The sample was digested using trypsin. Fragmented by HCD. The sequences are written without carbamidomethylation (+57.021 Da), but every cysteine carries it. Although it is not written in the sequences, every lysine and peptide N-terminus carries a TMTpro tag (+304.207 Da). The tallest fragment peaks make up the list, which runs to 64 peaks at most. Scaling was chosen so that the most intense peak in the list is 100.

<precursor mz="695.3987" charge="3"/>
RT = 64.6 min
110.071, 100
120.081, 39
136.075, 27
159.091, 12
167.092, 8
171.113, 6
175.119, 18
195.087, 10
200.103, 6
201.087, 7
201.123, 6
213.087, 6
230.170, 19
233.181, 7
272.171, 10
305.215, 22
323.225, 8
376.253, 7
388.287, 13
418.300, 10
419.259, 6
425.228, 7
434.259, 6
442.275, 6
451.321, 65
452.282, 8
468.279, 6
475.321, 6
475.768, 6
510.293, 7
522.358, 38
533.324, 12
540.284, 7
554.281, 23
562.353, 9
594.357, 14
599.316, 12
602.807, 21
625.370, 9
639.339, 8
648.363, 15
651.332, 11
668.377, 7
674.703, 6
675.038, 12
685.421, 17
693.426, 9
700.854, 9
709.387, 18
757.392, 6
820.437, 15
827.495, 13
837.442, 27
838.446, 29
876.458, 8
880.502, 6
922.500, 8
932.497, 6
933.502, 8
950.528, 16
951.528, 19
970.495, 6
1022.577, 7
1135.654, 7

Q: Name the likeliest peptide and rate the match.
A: AFADQLIAAGHYAK - confident

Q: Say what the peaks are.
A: 451.32 is y_1; 522.36 is y_2; 685.42 is y_3; 475.77 is y_6++; 376.25 is b_1; 594.36 is b_3; 709.39 is b_4; 837.44 is b_5; 950.53 is b_6; 933.50 is b_6-NH3; 167.09 is int GH-CO; 195.09 is int GH; 200.10 is int AAG; 110.07 is imm. H; 120.08 is imm. F; 136.08 is imm. Y; 305.22 is intact tag; 838.45 is b_5 M+1; 951.53 is b_6 M+1

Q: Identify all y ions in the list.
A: y1, y2, y3 and y6.